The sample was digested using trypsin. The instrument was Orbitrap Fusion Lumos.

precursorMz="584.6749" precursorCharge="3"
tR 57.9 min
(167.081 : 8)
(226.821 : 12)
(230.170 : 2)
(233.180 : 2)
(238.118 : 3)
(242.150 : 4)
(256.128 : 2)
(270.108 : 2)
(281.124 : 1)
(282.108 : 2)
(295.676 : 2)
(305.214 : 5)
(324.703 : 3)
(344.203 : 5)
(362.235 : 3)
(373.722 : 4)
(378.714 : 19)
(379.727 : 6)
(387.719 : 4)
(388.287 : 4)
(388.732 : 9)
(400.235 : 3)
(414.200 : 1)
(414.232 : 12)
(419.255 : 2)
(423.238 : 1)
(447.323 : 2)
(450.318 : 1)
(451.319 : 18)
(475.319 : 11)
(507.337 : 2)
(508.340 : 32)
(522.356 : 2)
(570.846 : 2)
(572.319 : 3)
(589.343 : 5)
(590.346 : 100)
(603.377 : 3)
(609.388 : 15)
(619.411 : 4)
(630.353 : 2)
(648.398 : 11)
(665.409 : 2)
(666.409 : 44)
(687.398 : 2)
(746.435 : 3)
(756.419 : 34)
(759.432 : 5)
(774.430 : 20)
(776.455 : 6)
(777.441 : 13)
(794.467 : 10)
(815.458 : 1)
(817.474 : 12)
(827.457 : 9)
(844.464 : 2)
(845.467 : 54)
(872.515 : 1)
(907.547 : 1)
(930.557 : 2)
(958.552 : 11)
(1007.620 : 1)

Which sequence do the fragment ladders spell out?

Precursor m/z 584.6749 at 3+ works out to 1751.003 Da neutral mass.

Reading the y ions from the C-terminus, with water plus a proton (19.018) as the start:
y1 451.319: +432.301 = K(+304.21)
y2 508.340: +57.021 = G
y3 609.388: +101.048 = T
y4 666.409: +57.021 = G
y5 794.467: +128.058 = Q
y6 907.547: +113.080 = L/I
The whole peptide (MH+) lies 844.46 above the last y ion, matching residues left unassigned

b ions in order from the N-terminus, measured from a proton (1.007):
b1 362.235: +361.228 = G with the terminal +304.21
b2 475.319: +113.084 = L/I
b3 590.346: +115.027 = D
b4 687.398: +97.052 = P
b5 774.430: +87.032 = S
b6 845.467: +71.037 = A
b7 958.552: +113.085 = L/I

It matches (+304.21)-GLDPSAIQGTGK(+304.21), which is 1751.007 Da by calculation. The mass differences alone cannot distinguish L from I.

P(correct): 99%
Peak assignments:
- 451.319: y1
- 508.340: y2
- 609.388: y3
- 666.409: y4
- 794.467: y5
- 907.547: y6
- 362.235: b1
- 475.319: b2
- 590.346: b3
- 687.398: b4
- 774.430: b5
- 845.467: b6
- 958.552: b7
- 648.398: y4-18
- 324.703: y4-18^2
- 776.455: y5-18
- 777.441: y5-17
- 388.732: y5-18^2
- 630.353: y10-18^2
- 756.419: b5-18
- 827.457: b6-18
- 447.323: a2
- 746.435: a5
- 817.474: a6
- 930.557: a7
- 238.118: internal PSA-18
- 242.150: internal IQ
- 256.128: internal PSA
- 305.214: tag ion